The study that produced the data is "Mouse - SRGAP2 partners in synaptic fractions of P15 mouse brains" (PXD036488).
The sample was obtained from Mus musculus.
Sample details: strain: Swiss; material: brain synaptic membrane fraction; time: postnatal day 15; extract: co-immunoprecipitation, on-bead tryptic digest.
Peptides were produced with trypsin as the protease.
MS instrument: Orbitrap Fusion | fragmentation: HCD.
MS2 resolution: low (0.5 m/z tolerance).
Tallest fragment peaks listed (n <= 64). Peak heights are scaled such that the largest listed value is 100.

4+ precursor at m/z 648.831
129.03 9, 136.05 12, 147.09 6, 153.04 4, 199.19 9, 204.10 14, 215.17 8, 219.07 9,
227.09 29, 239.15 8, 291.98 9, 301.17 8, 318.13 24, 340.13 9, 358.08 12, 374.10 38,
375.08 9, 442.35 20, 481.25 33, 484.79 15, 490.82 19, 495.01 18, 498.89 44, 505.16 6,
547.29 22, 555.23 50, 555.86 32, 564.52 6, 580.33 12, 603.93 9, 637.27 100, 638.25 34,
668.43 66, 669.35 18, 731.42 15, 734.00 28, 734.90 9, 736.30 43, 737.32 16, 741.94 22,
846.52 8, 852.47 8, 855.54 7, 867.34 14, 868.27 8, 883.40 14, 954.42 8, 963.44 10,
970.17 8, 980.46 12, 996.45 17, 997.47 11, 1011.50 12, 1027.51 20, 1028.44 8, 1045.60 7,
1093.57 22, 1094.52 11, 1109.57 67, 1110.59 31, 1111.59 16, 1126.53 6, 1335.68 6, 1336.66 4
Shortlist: {"THLRDM[+15.9949]IILPEM[+15.9949]VGSMVGVYNGK": "probable", "THLRDM[+15.9949]IILPEMVGSM[+15.9949]VGVYNGK": "unlikely"}
Modified residues: oxidation on M6 and oxidation on M12 | Formula: C112H186N30O34S3 | Theoretical neutral mass: 2591.2910 Da | Bonds covered: 17 of 22 | Source protein: Small ribosomal subunit protein uS19 (Rps15, P62843) | Protein positions: 78-100 | Observed mass: 2591.295 Da | Stretches of unproven order: T1-H2, L3-I7
Matched peaks for the leading candidate:
129.03,y1-H2O
136.05,immonium Y
147.09,y1
204.10,y2
239.15,b2
301.17,y3-NH3
318.13,y3
442.35,b7^2+
481.25,y4
495.01,b12^3+
498.89,b8^2+
555.23,b9^2+
555.86,y11^2+
580.33,y5
603.93,b10^2+
637.27,y6
638.25,y6 iso1
668.43,b11^2+
736.30,y7
737.32,y7 iso1
741.94,b12^2+
846.52,y16-H2O^2+
855.54,y16^2+
867.34,y8
868.27,y8 iso1
883.40,b7
954.42,y9
996.45,b8
997.47,b8 iso1
1011.50,y10
1109.57,b9
1335.68,b11
1336.66,b11 iso1